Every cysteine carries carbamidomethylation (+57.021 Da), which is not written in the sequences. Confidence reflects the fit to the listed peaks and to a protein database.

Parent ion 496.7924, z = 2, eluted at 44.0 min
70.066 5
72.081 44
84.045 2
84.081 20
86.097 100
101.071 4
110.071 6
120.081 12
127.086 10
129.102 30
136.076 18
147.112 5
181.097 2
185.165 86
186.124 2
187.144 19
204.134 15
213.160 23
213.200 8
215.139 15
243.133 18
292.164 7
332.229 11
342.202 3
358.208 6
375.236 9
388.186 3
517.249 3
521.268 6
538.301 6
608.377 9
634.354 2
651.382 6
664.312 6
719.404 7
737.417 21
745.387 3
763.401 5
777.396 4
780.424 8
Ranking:
1. VIELYK(carb)GK [90%]
Elemental formula: C46H77N11O13 | Calculated monoisotopic mass: 991.5702 Da | Precursor error: +0.0 ppm | Intensity explained: 75% | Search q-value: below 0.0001 | Protein: Myosin motor domain-containing protein (DPMN_026642, A0A9D4RDQ0) | Residues: 23-30 | Species: Dreissena polymorpha
Ions assigned: y1 (147.112) | y2 (204.134) | y3 (375.236) | y4 (538.301) | y5 (651.382) | y6 (780.424) | b2 (213.160) | b3 (342.202) | y1-H2O (129.102) | y2-H2O (186.124) | y3-NH3 (358.208) | y4-NH3 (521.268) | y5-NH3 (634.354) | y6-NH3 (763.401) | a2 (185.165) | int. IE-CO (215.139) | int. IE (243.133) | immonium V (72.081) | immonium E-H2O (84.045) | immonium K-NH3 (84.081) | immonium L/I (86.097) | immonium Y (136.076)

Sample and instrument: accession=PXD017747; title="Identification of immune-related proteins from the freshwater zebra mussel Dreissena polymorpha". The material is from Dreissena polymorpha. The sample was digested using trypsin. For these measurements the instrument was Q Exactive HF.